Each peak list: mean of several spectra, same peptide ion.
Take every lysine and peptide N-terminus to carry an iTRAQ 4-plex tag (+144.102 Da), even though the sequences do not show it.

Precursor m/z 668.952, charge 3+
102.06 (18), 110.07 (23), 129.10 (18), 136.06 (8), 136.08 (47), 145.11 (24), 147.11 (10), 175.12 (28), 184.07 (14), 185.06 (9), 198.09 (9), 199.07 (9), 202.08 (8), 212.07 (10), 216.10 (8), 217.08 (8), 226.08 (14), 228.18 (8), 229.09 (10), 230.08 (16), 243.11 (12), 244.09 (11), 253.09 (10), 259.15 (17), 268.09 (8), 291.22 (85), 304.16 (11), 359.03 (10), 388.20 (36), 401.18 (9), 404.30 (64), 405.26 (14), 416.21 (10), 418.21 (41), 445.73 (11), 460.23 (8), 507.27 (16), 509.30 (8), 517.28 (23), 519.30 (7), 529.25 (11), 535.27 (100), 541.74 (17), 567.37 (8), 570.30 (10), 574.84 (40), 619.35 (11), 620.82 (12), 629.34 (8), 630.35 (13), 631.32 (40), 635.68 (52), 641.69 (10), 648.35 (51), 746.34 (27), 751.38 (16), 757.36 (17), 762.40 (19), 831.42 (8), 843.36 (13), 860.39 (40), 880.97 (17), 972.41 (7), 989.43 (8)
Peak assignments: 175.12: y1, 304.16: y2, 418.21: y3, 517.28: y4, 631.32: y5, 746.34: y6, 860.39: y7, 989.43: y8, 259.15: b1, 388.20: b2, 535.27: b3, 648.35: b4, 762.40: b5, 401.18: y3-NH3, 843.36: y7-NH3, 972.41: y8-NH3, 630.35: b4-H2O, 831.42: b6-H3PO4, 507.27: a3, 199.07: internal SE-H2O, 202.08: internal ND-CO, 216.10: internal EN-CO, 217.08: internal SE, 226.08: internal EN-H2O, 230.08: internal ND, 244.09: internal EN, 102.06: imm E, 145.11: tag ion
Candidate: NEFINS[+79.9663]SENDNVNER, 0.80 / NEFINSS[+79.9663]ENDNVNER, 0.20

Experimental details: The sample under study is from Plasmodium falciparum. Frag. method: HCD.